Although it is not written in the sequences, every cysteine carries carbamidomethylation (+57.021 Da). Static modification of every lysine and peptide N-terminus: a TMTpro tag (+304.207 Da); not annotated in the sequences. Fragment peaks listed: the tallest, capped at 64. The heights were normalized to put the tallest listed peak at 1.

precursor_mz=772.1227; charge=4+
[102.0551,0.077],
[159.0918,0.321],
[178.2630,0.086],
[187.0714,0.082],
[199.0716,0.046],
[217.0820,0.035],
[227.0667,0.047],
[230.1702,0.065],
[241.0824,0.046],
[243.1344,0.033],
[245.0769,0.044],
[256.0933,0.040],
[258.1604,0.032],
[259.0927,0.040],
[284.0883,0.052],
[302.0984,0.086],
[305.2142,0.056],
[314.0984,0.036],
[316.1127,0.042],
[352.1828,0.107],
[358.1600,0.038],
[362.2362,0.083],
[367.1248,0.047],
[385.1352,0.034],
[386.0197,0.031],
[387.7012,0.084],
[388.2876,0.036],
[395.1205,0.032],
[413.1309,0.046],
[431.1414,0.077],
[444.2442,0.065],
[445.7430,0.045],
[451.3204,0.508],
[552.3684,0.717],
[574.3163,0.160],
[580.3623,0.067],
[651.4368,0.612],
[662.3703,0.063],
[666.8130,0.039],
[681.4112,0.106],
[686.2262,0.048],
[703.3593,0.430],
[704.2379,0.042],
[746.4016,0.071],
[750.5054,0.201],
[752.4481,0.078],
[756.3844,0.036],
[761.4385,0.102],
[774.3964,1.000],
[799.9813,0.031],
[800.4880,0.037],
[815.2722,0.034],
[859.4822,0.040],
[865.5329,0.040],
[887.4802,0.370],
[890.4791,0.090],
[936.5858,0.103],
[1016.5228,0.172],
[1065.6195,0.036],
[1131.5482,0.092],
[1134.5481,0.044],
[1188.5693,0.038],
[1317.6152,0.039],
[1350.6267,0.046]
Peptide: GPDEAIEDGEEGSEDDAEWVVTK 99%
Precursor error: +2.3 ppm; Intensity explained: 78%; Backbone bonds with an ion: 15 of 22
Peak annotations:
y1	451.3204
y2	552.3684
y3	651.4368
y4	750.5054
y5	936.5858
y6	1065.6195
b1	362.2362
b3	574.3163
b4	703.3593
b5	774.3964
b6	887.4802
b7	1016.5228
b8	1131.5482
b9	1188.5693
b10	1317.6152
b5-H2O	756.3844
a5	746.4016
a6	859.4822
internal-GE	187.0714
internal-SE-H2O	199.0716
internal-SE	217.0820
internal-DE-H2O	227.0667
internal-EE-H2O	241.0824
internal-IE	243.1344
internal-DE	245.0769
internal-EE	259.0927
internal-EDG-H2O	284.0883
internal-EDG	302.0984
internal-DEA	316.1127
internal-IED	358.1600
internal-EDGE	431.1414
immonium E	102.0551
immonium W	159.0918
whole tag	305.2142

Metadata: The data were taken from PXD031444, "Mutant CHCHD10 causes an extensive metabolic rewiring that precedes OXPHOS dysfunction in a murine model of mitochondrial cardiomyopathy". The sample was sourced from Mus musculus. The sample: material: heart. Digested with trypsin. Instrument used: Orbitrap Fusion Lumos. Fragmentation used: HCD.